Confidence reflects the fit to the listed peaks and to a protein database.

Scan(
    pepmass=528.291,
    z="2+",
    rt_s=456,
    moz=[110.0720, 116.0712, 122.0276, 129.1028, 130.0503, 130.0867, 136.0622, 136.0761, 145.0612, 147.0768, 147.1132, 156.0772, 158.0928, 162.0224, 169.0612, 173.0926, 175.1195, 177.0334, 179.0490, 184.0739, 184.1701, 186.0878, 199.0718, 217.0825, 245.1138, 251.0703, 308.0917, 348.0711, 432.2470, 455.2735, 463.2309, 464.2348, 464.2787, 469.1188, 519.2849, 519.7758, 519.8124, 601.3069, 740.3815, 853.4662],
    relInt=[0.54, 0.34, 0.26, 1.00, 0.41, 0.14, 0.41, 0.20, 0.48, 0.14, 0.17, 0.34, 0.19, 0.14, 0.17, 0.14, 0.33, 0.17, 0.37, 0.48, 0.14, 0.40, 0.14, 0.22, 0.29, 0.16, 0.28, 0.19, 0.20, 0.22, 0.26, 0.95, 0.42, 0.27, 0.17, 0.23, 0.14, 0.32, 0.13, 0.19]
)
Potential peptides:
  GQLRAPSNGR: fairly confident
Elemental formula: C42H74N18O14 | Explained intensity: 20% | Bond coverage: 3 of 9 | Source protein: Tetratricopeptide repeat protein 36 (Ttc36, Q8VBW8) | Location: 177-186 | Neutral mass: 1054.567 Da
Identified fragments:
- a2, 158.0928
- b2-NH3, 169.0612
- y1, 175.1195
- b2, 186.0878
- b4, 455.2735
- precursor-H2O^2, 519.2849
- precursor-NH3^2, 519.7758
- y6, 601.3069
- y7-NH3, 740.3815
- y8-NH3, 853.4662

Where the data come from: Organism: Mus musculus. Sample conditions: material: liver; strain: C57BL/KS; genotype: Lepr db/+; health: lean control; time: age 15 weeks. Data were acquired on peptides that had not been treated with a protease. Fragmentation was done with HCD.